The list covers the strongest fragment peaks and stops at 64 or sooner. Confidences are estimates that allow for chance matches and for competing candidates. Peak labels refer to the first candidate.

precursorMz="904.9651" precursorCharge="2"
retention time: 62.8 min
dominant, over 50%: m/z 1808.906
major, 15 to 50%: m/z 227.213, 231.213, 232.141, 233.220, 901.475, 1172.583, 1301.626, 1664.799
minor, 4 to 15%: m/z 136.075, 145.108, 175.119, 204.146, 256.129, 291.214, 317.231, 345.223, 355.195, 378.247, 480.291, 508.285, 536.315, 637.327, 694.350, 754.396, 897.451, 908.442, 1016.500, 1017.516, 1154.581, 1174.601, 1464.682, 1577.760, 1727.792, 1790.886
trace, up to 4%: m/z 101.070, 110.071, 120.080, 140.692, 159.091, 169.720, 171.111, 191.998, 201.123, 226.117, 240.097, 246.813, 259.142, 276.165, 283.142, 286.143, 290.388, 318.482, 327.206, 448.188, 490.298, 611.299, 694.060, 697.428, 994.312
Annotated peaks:
- 175.119: y1
- 276.165: y2
- 490.298: y4
- 754.396: y6
- 901.475: y7
- 1016.500: y8
- 1172.583: y10
- 1301.626: y11
- 1464.682: y12
- 1577.760: y13
- 232.141: b1
- 345.223: b2
- 508.285: b3
- 637.327: b4
- 694.350: b5
- 908.442: b7
- 259.142: y2-NH3
- 1154.581: y10-H2O
- 204.146: a1
- 317.231: a2
- 480.291: a3
- 1808.906: precursor
- 120.080: immonium F
- 136.075: immonium Y
- 145.108: intact tag
Candidate: [+144.1021]-SLYEGVDFYTTITR - 99%
Mods: an iTRAQ 4-plex tag on the N-terminus | Chemical formula: C80[13C]3H125N18[15N]O26 | Calculated monoisotopic mass: 1807.9114 Da | Backbone bonds with an ion: 11 of 13 | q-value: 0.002 | Cleavage: one end was not made by the enzyme | Residues the ladder does not order: Y9-T10, T11-I12

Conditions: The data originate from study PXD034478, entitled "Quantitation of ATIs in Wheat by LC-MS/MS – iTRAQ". Species in the dataset: Triticum aestivum and Triticum turgidum subsp. durum. Sample details: material: wholemeal flour (grain); extract: total extractable protein (50% 1-propanol, Tris-HCl, DTT), tryptic peptides; itraq mix: control cultivar (114, 116) and ATI-silenced line (115, 117). Digestion: trypsin. The data come from Q Exactive HF.